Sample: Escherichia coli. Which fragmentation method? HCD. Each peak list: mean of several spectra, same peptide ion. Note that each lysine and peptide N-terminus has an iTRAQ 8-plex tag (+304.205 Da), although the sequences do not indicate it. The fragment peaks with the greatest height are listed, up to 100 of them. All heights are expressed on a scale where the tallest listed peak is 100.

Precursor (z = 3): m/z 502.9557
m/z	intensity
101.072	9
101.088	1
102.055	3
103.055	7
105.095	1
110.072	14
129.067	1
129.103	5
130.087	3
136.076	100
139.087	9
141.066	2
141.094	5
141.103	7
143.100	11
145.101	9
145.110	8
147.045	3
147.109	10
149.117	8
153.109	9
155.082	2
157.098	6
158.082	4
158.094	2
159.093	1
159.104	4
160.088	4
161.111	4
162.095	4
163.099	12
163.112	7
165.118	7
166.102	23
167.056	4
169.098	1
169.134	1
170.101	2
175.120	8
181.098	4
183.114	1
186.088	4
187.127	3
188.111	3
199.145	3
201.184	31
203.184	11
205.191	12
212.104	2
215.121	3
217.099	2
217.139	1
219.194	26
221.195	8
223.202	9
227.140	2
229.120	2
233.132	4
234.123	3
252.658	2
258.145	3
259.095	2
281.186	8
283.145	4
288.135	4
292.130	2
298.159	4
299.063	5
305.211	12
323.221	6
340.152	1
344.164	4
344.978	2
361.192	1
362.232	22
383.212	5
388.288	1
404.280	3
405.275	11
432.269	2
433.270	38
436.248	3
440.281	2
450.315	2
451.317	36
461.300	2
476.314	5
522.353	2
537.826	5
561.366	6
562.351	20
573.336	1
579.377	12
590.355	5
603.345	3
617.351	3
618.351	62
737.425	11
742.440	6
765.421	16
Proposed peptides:
1. GAANFYQK: 0.99
Modified residues: only the fixed ones
Formula: C55[13C]14H107N17[15N]2O18
Explained intensity: 47%
Bonds covered: 6 of 7
Order not fixed by the main ion series: A3-N4
Matched peaks:
- 101.072: imm. Q
- 136.076: imm. Y
- 158.094: internal AN-CO
- 186.088: internal AN
- 292.130: internal YQ
- 305.211: cleaved tag
- 362.232: b(1)+
- 405.275: a(2)+
- 433.270: b(2)+
- 451.317: y(1)+
- 476.314: a(3)+
- 561.366: y(2)-H2O+
- 562.351: y(2)-NH3+
- 579.377: y(2)+
- 590.355: a(4)+
- 618.351: b(4)+
- 737.425: a(5)+
- 742.440: y(3)+
- 765.421: b(5)+